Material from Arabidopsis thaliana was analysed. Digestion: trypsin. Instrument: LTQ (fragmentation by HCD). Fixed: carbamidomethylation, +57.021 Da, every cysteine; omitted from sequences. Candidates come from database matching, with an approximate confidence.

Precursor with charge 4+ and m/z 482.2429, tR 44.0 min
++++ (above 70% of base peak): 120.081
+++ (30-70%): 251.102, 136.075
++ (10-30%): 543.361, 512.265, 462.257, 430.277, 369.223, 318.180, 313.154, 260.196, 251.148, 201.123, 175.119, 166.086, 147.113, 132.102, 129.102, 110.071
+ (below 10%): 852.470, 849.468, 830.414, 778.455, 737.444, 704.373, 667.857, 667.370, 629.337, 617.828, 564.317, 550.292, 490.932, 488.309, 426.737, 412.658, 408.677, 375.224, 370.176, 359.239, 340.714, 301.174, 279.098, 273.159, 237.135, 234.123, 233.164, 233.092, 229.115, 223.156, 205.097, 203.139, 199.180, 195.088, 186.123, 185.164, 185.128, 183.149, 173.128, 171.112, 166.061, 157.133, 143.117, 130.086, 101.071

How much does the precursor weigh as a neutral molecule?
Evaluating 4 × (m/z − 1.00728) gives 1924.942 Da.

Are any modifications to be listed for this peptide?
Yes, specifically oxidation on M6.

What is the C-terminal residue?
R, that is, arginine.

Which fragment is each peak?
175.119 -> y(1) +R, 359.239 -> y(3) +AL, 430.277 -> y(4) +A, 543.361 -> y(5) +I, 340.714 -> y(6)^2+ +H, 737.444 -> y(7) +G, 369.223 -> y(7)^2+, 852.470 -> y(8) +D, 426.737 -> y(8)^2+, 462.257 -> y(9)^2+ +A, 512.265 -> y(14)^3+, 279.098 -> b(2) +DY, 251.102 -> a(2), 110.071 -> imm(H), 136.075 -> imm(Y)

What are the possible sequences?
DYIHVM[Oxidation]DLADGHIAALR
Estimated probability: 0.99

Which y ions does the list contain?
y1, y3, y4, y5, y6, y7, y8, y9 and y14.

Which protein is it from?
Bifunctional UDP-glucose 4-epimerase and UDP-xylose 4-epimerase 1 (UGE1, Q42605), residues 241 to 257 (other genes whose proteins hold it: 3).